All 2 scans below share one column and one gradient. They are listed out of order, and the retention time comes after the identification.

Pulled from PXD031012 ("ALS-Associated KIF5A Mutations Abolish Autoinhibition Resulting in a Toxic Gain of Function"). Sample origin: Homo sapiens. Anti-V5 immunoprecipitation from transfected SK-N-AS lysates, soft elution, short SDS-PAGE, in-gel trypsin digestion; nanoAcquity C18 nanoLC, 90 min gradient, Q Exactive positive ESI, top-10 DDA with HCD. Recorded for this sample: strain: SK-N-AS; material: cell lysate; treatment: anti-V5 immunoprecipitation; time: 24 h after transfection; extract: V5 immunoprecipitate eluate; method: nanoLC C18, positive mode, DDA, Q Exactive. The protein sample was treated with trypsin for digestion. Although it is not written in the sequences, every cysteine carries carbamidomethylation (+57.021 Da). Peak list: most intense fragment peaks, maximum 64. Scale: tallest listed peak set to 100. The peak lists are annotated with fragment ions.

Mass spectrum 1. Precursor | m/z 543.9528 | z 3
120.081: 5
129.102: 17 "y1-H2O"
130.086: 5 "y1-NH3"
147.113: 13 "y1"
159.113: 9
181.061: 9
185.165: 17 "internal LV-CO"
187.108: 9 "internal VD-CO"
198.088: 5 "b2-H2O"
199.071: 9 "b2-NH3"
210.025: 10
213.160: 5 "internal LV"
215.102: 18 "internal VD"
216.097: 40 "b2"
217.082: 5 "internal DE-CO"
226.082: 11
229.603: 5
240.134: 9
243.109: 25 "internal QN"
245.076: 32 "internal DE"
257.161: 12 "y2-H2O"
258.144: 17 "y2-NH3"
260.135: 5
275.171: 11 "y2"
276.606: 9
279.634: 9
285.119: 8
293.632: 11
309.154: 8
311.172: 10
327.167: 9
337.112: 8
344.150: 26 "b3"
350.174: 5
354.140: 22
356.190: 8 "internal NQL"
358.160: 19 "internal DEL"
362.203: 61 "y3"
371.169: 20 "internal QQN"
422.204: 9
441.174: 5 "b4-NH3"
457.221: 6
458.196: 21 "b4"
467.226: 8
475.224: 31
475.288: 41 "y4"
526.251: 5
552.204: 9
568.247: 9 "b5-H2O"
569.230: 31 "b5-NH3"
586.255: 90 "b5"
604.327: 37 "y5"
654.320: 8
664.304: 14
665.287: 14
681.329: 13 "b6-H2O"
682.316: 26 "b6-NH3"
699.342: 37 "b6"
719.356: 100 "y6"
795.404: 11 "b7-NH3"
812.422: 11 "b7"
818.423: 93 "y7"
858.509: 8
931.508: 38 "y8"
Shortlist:
1. SQQNQLLVDELSQK (0.99)
RT (min): 52.6

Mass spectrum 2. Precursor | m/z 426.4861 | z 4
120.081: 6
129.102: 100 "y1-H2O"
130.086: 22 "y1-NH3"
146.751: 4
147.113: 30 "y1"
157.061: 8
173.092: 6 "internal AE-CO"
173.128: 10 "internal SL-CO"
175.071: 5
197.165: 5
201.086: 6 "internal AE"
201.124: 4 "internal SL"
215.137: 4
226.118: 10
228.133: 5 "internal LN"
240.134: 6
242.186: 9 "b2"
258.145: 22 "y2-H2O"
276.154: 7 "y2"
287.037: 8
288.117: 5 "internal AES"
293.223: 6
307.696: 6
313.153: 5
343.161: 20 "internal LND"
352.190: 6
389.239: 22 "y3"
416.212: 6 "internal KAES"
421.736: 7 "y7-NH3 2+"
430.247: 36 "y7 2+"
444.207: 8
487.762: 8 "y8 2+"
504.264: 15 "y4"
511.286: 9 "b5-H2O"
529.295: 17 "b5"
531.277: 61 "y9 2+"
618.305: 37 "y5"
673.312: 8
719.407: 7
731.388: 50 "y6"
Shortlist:
1. LKAESLSDKLNDLEK (0.99)
RT (min): 45.0